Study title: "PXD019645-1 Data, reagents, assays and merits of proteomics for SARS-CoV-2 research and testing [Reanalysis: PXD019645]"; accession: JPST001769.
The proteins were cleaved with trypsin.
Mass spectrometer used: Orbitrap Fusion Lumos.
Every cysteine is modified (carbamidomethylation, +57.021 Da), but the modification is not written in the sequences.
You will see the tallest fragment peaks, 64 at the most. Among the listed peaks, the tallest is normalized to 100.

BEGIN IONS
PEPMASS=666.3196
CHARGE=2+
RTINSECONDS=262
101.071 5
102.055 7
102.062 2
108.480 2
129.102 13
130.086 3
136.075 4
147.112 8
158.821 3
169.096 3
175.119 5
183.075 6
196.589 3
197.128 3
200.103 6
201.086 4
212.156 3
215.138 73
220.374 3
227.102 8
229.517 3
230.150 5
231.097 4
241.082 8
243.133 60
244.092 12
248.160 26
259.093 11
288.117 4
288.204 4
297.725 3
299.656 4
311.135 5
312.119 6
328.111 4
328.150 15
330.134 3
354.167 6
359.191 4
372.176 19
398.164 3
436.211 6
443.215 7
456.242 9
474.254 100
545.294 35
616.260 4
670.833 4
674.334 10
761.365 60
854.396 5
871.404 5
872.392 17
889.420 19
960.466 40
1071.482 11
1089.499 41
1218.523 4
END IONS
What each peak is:
- y1 +K, 147.112
- y2 +T, 248.160
- y4 +PE, 474.254
- y5 +A, 545.294
- y6 +E, 674.334
- y7 +S, 761.365
- y8 +Q, 889.420
- y9 +A, 960.466
- y10 +E, 1089.499
- b2 +LE, 243.133
- b3 +E, 372.176
- b4 +A, 443.215
- y1-H2O, 129.102
- y1-NH3, 130.086
- y2-H2O, 230.150
- y3-H2O, 359.191
- y4-H2O, 456.242
- y8-H2O, 871.404
- y8-NH3, 872.392
- y8-H2O²⁺, 436.211
- y10-H2O, 1071.482
- b3-H2O, 354.167
- a2, 215.138
- internal-AP, 169.096
- internal-EA-H2O, 183.075
- internal-AQ, 200.103
- internal-EA, 201.086
- internal-PE, 227.102
- internal-ET, 231.097
- internal-EE-H2O, 241.082
- internal-EE, 259.093
- internal-SEA, 288.117
- internal-PET, 328.150
- Q immonium, 101.071
- E immonium, 102.055
Proposed peptide: LEEAQSEAPETK (secure, 99%)
Elemental formula: C55H90N14O24
Calculated mass: 1330.6252 Da
Error: -0.4 ppm
Share of listed intensity explained: 88%
Order not fixed by the main ion series: L1-E2, P9-E10